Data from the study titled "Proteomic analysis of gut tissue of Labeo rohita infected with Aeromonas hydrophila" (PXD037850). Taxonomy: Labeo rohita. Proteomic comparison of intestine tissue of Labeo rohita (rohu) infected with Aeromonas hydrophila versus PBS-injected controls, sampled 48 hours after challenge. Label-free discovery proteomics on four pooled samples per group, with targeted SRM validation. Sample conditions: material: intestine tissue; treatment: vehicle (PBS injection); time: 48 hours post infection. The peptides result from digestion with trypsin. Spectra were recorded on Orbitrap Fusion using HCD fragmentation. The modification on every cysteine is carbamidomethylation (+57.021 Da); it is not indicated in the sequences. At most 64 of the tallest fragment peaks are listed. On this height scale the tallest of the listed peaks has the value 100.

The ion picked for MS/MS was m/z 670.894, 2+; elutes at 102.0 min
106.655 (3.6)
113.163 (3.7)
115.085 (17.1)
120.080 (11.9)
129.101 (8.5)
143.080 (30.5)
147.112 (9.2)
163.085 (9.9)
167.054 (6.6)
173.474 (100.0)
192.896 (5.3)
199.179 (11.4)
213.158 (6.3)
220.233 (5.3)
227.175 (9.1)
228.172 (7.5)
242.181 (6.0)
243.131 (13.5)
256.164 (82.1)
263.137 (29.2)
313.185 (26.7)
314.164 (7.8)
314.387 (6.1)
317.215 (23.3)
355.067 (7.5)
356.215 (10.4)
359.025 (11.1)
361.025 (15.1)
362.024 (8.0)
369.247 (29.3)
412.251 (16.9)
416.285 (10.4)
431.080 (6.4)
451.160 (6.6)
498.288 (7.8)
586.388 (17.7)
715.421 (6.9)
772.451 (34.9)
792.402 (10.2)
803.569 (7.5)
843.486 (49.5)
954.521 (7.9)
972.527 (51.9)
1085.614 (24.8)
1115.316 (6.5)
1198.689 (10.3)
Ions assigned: y1 +K at 147.112, y3 +GL at 317.215, y4 +V at 416.285, y6 +GL at 586.388, y8 +GE at 772.451, y9 +A at 843.486, y10 +E at 972.527, y11 +L at 1085.614, y12 +L at 1198.689, b1 +[+43.0058]-V at 143.080, b2 +L at 256.164, b3 +L at 369.247, b4 +E at 498.288, y1-H2O at 129.101, y10-H2O at 954.521, a1 at 115.085, int(LL-CO) at 199.179, int(LV) at 213.158, int(LL) at 227.175, int(LE) at 243.131, int(LLE) at 356.215
Candidates, best first:
* [+43.0058]-VLLEAGEGLVGLK	85%
Mods: carbamylation on the N-terminus
Cleavages seen: 9 of 12
Precursor neutral mass: 1339.773 Da